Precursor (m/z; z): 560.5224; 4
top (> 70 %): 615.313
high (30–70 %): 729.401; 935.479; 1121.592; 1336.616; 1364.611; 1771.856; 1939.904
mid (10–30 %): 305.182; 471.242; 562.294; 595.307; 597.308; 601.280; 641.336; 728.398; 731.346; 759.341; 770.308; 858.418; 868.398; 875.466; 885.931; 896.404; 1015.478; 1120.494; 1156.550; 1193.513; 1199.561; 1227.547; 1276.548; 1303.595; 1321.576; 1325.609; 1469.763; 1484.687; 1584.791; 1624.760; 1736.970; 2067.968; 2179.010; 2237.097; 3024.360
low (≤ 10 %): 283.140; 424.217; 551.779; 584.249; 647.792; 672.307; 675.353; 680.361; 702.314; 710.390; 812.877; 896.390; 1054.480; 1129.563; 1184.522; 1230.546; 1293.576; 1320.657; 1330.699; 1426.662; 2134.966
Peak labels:
y(3) +TGK 305.182
y(5) +FY 615.313
y(6) +L 728.398
y(7) +F 875.466
y(12) 1469.763
y(13) +D 1584.791
y(15)^2 +GE 885.931
b(3) +AT(-h2o)Q 283.140
b(7) 770.308
b(11) 1227.547
b(12) +H 1364.611
b(14) +FL 1624.760
b(14)^2 812.877
y(5)-H2O 597.308
y(6)-H2O 710.390
y(16)-NH3 1939.904
y(17)-NH3 2067.968
a(11) 1199.561
a(12) 1336.616
Putative IDs:
#1 AT(-h2o)QWGEDGRPFHFLFYTGK (prob. 0.80)
Observed mass: 2238.060 Da

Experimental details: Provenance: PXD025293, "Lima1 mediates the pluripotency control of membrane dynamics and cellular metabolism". The analysed material came from Mus musculus. Recorded for this sample: treatment: proximity-dependent biotinylation of Lima1 interactors; extract: anti-biotin antibody enrichment of biotinylated peptides. Digestion of the proteins employed trypsin. Tandem mass spectra were obtained on timsTOF Pro. Fragment peaks have been charge-reduced to 1+ wherever their charge could be determined.